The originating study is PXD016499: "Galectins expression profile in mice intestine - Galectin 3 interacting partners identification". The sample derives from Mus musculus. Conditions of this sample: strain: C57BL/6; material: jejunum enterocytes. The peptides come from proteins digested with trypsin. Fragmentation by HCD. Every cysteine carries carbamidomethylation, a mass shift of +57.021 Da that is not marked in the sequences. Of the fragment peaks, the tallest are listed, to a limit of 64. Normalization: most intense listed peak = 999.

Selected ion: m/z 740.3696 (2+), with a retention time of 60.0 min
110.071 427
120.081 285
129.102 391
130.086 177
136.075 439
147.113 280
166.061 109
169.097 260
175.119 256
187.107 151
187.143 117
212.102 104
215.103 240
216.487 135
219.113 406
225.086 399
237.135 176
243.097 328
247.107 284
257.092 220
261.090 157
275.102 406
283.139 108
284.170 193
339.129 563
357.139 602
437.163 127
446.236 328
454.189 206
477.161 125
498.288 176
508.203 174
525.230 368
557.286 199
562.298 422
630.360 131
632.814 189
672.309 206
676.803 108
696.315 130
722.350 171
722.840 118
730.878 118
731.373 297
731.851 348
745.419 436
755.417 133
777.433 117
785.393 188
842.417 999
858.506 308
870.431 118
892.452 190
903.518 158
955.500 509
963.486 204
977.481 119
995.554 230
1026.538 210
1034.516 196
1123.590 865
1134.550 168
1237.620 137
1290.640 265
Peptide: [Delta:H(2)C(2)]-ESNPALGIDCLHK
Certainty: probable
Modifications: an acetaldehyde adduct on the N-terminus
Calculated mass: 1478.7188 Da
Mass error: +4.0 ppm
Intensity explained: 53%
Backbone bonds with an ion: 10 of 12
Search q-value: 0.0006
Taxon: Mus musculus
Observed mass: 1478.725 Da
Fragment matches: 147.113 (y1) | 284.170 (y2) | 557.286 (y4) | 672.309 (y5) | 785.393 (y6) | 842.417 (y7) | 955.500 (y8) | 1026.538 (y9) | 1123.590 (y10) | 562.298 (y10++) | 243.097 (b2) | 357.139 (b3) | 454.189 (b4) | 525.230 (b5) | 129.102 (y1-H2O) | 130.086 (y1-NH3) | 225.086 (b2-H2O) | 339.129 (b3-H2O) | 437.163 (b4-NH3) | 508.203 (b5-NH3) | 215.103 (a2) | 731.851 (parent-NH3++) | 169.097 (internal-PA) | 212.102 (internal-NP) | 283.139 (internal-NPA) | 110.071 (imm. H)